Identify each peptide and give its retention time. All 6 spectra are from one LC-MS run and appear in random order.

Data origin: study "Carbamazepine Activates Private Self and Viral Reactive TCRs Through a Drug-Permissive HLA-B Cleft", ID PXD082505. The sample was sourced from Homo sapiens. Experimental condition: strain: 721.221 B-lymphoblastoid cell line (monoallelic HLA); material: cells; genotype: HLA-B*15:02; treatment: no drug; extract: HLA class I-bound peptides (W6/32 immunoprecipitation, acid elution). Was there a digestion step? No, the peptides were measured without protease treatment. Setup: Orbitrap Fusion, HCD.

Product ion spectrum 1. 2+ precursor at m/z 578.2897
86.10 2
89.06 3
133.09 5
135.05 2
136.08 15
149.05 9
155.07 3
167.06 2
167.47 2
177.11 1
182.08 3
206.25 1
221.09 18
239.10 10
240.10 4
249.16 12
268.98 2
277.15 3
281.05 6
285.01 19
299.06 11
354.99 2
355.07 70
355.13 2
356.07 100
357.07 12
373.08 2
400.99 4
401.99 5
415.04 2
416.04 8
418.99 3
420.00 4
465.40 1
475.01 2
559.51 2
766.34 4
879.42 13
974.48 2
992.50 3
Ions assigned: immonium L/I 86.10, immonium Y 136.08, y1 182.08, a2 249.16, b2 277.15, y6 766.34, y7 879.42, b8 974.48, y8 992.50
Leading candidate: YLIDRDPTY
Conf.: 95%
Recorded at 47.0 min

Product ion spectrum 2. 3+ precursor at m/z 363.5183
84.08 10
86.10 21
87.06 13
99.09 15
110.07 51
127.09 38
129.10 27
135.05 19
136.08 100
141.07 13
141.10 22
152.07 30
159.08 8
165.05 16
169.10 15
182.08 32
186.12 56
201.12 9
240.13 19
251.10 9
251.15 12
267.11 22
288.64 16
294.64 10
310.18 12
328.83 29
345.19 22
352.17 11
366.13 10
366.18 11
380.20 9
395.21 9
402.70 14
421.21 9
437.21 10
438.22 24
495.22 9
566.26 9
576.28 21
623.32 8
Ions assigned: immonium K-NH3 84.08, immonium L/I 86.10, a1 87.06, immonium H 110.07, immonium Y 136.08, y1 182.08, a2 186.12, int(LH) 251.15, int(HE) 267.11, y4++ 288.64, y2 310.18, y5++ 345.19, int(DLH) 366.18, int(LHE) 380.20, int(HEK) 395.21, y6++ 402.70, y3-H2O 421.21, int(ADLH) 437.21, y7++ 438.22, int(DLHE) 495.22, y4 576.28
Leading candidate: NVADLHEKY
Conf.: 99%
Recorded at 25.9 min

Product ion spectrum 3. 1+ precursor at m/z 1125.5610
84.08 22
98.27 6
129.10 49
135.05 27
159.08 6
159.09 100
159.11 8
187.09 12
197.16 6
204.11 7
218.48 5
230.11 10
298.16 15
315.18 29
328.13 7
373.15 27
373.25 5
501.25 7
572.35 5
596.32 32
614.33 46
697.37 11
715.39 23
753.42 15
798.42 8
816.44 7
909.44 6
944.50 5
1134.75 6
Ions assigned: immonium K-NH3 84.08, a2 159.08, immonium W 159.09, int(TQ) 230.11, int(WK) 315.18, b3 373.15, b4 501.25, b5-H2O 596.32, b5 614.33, b6-H2O 697.37, b6 715.39, y6 753.42, b7-H2O 798.42, b7 816.44, b8 944.50
Leading candidate: DAWKLTTQY
Conf.: 99%
Recorded at 56.2 min

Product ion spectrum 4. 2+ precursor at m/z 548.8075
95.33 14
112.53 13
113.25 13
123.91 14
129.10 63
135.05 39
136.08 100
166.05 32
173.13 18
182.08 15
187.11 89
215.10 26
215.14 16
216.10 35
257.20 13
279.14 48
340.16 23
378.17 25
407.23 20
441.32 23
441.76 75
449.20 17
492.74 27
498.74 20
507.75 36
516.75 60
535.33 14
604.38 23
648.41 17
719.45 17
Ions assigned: immonium Y 136.08, y1 182.08, a2 187.11, b2 215.10, int(KK) 257.20, y2 279.14, b3 378.17, y3 407.23, int(ALKK) 441.32, y7++ 441.76, b4 449.20, y4 535.33, y5 648.41, y6 719.45
Leading candidate: DVYALKKPY
Conf.: 99%
Recorded at 38.6 min

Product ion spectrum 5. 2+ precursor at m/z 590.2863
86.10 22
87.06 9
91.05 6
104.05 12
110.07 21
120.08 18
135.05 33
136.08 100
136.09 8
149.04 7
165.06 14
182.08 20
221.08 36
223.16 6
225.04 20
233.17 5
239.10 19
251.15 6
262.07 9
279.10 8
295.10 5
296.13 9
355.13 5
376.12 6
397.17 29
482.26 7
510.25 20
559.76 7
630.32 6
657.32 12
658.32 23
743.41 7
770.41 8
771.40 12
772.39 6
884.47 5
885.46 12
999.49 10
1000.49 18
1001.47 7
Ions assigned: immonium L/I 86.10, immonium N 87.06, immonium M 104.05, immonium H 110.07, immonium F 120.08, immonium Y 136.08, y1 182.08, int(HI-CO) 223.16, int(HI) 251.15, y2-NH3 279.10, y2 296.13, b3 397.17, a4 482.26, b4 510.25, b5 657.32, b6 770.41
Leading candidate: MQHIFLNNY
Conf.: 99%
Recorded at 52.2 min

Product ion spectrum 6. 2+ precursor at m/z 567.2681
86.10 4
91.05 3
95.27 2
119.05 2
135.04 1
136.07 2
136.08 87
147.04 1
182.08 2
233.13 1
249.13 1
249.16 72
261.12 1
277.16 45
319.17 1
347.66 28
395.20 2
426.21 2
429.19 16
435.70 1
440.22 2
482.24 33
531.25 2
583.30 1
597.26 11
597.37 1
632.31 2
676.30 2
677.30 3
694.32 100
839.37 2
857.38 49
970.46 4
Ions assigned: immonium L/I 86.10, immonium Y 136.08, y1 182.08, int(YP-CO) 233.13, a2 249.16, int(YP) 261.12, b2 277.16, y6++ 347.66, int(PDGR) 426.21, y7++ 429.19, b3 440.22, y4 482.24, y5 597.26, y6-H2O 676.30, y6-NH3 677.30, y6 694.32, y7-H2O 839.37, y7 857.38, y8 970.46
Leading candidate: YLYPDGRSY
Conf.: 99%
Recorded at 42.3 min